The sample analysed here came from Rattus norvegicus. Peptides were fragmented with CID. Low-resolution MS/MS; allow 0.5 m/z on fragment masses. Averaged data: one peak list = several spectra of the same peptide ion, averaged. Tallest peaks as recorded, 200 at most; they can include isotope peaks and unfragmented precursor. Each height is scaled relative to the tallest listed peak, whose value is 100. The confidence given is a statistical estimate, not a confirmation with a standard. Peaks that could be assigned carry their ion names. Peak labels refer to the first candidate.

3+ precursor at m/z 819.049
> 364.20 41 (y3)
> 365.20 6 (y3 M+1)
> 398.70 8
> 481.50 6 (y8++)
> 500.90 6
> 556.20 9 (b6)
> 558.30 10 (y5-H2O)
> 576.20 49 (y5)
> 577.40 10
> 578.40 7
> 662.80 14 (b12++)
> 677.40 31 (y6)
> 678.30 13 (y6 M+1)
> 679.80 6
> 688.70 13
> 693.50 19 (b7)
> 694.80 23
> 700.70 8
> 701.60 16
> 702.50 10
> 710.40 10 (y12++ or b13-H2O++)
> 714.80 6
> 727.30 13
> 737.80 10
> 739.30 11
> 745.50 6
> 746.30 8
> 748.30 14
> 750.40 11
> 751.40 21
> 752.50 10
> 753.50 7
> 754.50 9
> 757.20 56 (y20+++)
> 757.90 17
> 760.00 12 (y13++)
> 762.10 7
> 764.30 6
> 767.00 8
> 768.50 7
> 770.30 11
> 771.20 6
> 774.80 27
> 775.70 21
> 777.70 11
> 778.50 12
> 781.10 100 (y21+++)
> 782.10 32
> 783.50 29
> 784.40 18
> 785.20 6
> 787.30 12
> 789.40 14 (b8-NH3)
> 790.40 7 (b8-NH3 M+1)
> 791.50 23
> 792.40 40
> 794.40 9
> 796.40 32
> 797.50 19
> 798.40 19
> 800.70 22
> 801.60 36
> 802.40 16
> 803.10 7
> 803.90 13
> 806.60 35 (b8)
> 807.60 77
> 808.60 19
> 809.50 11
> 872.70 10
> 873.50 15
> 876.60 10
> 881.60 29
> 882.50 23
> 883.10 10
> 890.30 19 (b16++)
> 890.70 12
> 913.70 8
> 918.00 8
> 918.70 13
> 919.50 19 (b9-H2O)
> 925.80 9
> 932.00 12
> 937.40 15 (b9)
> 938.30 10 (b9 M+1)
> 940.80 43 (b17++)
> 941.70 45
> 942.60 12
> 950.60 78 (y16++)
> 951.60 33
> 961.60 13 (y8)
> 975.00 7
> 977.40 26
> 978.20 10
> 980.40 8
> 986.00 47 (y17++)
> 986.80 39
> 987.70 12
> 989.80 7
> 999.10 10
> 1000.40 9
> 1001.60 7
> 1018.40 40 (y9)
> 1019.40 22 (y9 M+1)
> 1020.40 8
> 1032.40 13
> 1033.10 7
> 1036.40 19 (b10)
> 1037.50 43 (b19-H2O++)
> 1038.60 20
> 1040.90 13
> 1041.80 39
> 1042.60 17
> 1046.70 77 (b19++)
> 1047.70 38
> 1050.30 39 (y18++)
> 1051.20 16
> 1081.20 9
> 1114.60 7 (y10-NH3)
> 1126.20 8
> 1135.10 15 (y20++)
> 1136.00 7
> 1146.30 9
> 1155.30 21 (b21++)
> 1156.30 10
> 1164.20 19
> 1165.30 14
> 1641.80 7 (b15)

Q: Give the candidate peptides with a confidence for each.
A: DAGLQAHLMVQC[+57.0215]LGFHTPDC[+57.0215]GK
Est. probability: 0.99
Close rivals: -

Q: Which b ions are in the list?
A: b6, b7, b8, b9, b10, b12, b15, b16, b17, b19 and b21.

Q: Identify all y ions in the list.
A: y3, y5, y6, y8, y9, y13, y16, y17, y18, y20 and y21.

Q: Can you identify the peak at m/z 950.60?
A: m/z 950.60 is y16++: the last 16 residues (HLMVQCLGFHTPDCGK), charge 2+.